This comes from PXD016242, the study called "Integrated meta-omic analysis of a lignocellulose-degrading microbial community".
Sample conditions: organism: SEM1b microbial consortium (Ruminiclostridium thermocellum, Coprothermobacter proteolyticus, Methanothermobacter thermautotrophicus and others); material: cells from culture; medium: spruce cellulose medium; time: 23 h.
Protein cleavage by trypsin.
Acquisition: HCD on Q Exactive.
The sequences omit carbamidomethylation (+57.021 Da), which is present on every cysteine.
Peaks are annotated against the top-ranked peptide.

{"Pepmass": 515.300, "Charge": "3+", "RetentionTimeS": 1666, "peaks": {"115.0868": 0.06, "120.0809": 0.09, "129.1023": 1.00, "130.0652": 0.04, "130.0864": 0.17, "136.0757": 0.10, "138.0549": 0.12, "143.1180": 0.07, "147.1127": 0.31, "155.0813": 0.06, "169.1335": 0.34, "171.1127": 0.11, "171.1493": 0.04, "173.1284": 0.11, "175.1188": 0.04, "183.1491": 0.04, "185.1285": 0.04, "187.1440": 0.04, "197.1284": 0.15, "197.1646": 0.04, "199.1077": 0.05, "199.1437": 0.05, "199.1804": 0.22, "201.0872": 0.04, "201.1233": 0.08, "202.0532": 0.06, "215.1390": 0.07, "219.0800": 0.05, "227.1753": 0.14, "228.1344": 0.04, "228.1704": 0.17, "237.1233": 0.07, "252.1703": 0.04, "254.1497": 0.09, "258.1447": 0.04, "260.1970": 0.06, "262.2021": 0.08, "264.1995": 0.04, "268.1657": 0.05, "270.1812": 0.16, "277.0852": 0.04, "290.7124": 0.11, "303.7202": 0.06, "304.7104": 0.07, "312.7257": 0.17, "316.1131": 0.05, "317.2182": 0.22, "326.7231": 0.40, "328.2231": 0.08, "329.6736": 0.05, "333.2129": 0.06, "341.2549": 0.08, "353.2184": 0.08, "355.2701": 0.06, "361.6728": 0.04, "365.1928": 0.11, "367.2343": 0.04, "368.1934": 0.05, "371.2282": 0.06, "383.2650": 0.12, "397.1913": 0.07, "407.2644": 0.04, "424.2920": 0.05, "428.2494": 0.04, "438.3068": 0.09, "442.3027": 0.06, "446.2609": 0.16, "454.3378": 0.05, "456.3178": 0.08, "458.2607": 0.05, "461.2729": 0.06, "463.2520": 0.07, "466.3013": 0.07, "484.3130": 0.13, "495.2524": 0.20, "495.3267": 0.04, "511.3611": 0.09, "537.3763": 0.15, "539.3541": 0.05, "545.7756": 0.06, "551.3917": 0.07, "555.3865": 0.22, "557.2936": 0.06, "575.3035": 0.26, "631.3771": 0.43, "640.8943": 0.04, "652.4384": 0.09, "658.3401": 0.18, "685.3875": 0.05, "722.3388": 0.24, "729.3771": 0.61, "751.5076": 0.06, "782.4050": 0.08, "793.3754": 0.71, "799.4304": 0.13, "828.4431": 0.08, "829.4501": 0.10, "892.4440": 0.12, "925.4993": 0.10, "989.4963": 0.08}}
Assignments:
m/z 129.10: y1-H2O
m/z 130.09: y1-NH3
m/z 147.11: y1
m/z 228.17: b2
m/z 260.20: y2
m/z 268.17: PVA internal
m/z 316.11: EEG internal
m/z 317.22: y3
m/z 326.72: b6++
m/z 328.22: LIT internal
m/z 329.67: y6-CH4SO++
m/z 341.25: b3
m/z 355.27: KLI internal
m/z 361.67: y6++
m/z 365.19: y7-CH4SO++
m/z 397.19: y7++
m/z 428.25: y4-H2O
m/z 446.26: y4
m/z 454.34: b4
m/z 456.32: KLIT internal
m/z 463.25: y9-CH4SO++
m/z 495.25: y9++
m/z 537.38: b5-H2O
m/z 545.78: y10++
m/z 555.39: b5
m/z 557.29: y5-H2O
m/z 575.30: y5
m/z 652.44: b6
m/z 658.34: y6-CH4SO
m/z 722.34: y6
m/z 729.38: y7-CH4SO
m/z 751.51: b7
m/z 793.38: y7
m/z 828.44: y8-CH4SO
m/z 892.44: y8
m/z 925.50: y9-CH4SO
m/z 989.50: y9
Best candidate: VKLITPVAM[+15.9949]EEGLK (confidence 0.99)
Mods: oxidation on M9
Bond coverage: 12 of 13
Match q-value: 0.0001
Observed mass: 1542.878 Da